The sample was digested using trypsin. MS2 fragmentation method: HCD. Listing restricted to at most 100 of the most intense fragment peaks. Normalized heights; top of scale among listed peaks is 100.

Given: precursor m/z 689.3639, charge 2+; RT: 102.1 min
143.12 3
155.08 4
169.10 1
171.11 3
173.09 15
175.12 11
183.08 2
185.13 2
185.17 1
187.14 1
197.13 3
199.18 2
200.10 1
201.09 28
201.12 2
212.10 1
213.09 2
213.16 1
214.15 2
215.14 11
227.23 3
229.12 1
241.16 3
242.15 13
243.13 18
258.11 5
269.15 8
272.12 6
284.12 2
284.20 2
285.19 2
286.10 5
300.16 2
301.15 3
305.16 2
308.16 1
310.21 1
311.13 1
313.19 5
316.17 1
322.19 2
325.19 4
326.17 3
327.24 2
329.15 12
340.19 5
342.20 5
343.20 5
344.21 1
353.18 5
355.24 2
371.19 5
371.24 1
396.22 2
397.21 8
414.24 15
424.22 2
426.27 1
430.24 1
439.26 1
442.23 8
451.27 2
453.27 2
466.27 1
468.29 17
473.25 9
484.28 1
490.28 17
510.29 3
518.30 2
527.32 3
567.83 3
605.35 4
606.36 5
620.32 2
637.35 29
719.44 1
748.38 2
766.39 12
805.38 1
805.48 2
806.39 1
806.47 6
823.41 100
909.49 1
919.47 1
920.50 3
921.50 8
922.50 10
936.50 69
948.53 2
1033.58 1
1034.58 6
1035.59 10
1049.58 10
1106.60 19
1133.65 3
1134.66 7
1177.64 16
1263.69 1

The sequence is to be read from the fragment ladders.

The precursor is at m/z 689.3639, its charge is 2+, and its neutral mass is 1376.713 Da.

y ladder (C-terminus first), start = water + proton (19.018):
y1 175.12: +156.10 = R
y2 322.19: +147.07 = F
y4 490.28: +168.09 = possibly A + P
y5 637.35: +147.07 = F
y6 766.39: +129.04 = E
y7 823.41: +57.02 = G
y8 936.50: +113.09 = L/I
y9 1049.58: +113.08 = L/I
y10 1106.60: +57.02 = G
y11 1177.64: +71.04 = A
The last y ion falls 200.08 short of MH+, which corresponds to possibly A + E, or C + P

With a proton (1.007) as the starting point, the b ladder from the N-terminus reads:
b2 201.09: +200.08 = possibly A + E
b3 272.12: +71.03 = A
b4 329.15: +57.03 = G
b5 442.23: +113.08 = L/I

Result: (200.08 Da)AGLLGEF(168.09 Da)FR, incomplete where a mass is shown. Read L as L or I.

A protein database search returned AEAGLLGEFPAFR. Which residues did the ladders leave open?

The gap of 200.08 is AE, calculated 200.080.
The gap of 168.09 is PA, calculated 168.090.
The whole peptide comes to 1376.709 Da, against 1376.713 measured.

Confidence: confident
Peaks accounted for: 143.12 GL-CO internal, 169.10 PA internal, 171.11 GL internal, 173.09 a2, 175.12 y1, 183.08 b2-H2O, 201.09 b2, 242.15 AGL internal, 258.11 EAG internal, 272.12 b3, 284.20 GLL internal, 300.16 LGE internal, 301.15 a4, 305.16 y2-NH3, 311.13 b4-H2O, 316.17 FPA internal, 322.19 y2, 329.15 b4, 355.24 AGLL internal, 371.19 EAGL internal, 414.24 a5, 424.22 b5-H2O, 442.23 b5, 473.25 y4-NH3, 490.28 y4, 620.32 y5-NH3, 637.35 y5, 748.38 y6-H2O, 766.39 y6, 806.39 y7-NH3, 823.41 y7, 919.47 y8-NH3, 936.50 y8, 1049.58 y9, 1106.60 y10, 1177.64 y11